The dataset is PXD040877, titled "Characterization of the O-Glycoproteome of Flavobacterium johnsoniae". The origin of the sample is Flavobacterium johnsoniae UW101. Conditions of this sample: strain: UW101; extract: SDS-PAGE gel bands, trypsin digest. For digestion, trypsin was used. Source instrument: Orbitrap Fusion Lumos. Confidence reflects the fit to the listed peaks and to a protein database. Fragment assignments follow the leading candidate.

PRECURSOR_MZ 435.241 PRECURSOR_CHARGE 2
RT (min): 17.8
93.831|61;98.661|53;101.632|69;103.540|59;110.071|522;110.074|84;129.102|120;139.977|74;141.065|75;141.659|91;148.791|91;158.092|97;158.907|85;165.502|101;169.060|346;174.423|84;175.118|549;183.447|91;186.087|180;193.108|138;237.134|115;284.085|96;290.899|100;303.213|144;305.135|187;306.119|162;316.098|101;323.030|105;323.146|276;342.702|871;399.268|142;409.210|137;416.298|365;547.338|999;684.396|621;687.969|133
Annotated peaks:
175.12	y1
303.21	y2
416.30	y3
547.34	y4
684.40	y5
342.70	y5^2+
186.09	b2
323.15	b3
399.27	y3-NH3
169.06	b2-NH3
305.14	b3-H2O
306.12	b3-NH3
158.09	a2
110.07	imm(H)
Putative peptide: GQHMLKR
Estimated probability: 99%
Calculated monoisotopic mass: 868.4701 Da
Bond coverage: 5 of 6
Protein: NADH-quinone oxidoreductase subunit I (nuoI, A5FKJ9)
Species: Flavobacterium johnsoniae
Neutral mass: 868.467 Da
Residues the ladder does not order: G1-Q2